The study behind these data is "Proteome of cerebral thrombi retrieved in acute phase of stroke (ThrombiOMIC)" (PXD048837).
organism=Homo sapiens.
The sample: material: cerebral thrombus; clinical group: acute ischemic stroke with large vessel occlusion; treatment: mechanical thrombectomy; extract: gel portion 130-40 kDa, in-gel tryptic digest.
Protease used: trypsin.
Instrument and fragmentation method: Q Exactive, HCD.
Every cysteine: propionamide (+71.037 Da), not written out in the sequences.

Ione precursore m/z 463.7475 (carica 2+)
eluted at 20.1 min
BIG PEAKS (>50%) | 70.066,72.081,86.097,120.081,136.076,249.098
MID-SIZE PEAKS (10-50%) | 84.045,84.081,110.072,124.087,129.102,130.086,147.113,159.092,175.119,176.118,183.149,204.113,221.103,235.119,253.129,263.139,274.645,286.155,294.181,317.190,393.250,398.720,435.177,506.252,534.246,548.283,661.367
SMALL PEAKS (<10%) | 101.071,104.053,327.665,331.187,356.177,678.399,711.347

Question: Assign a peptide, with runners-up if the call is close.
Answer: (pyro)-QHWVVFK
Probability correct: 99%

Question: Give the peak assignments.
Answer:
147.113  y1
294.181  y2
393.250  y3
678.399  y5
249.098  b2
435.177  b3
534.246  b4
129.102  y1-H2O
130.086  y1-NH3
661.367  y5-NH3
331.187  y5-NH3²⁺
84.045  a1
221.103  a2
506.252  a4
286.155  internal WV
72.081  immonium V
84.081  immonium K-NH3
101.071  immonium Q
110.072  immonium H
120.081  immonium F
159.092  immonium W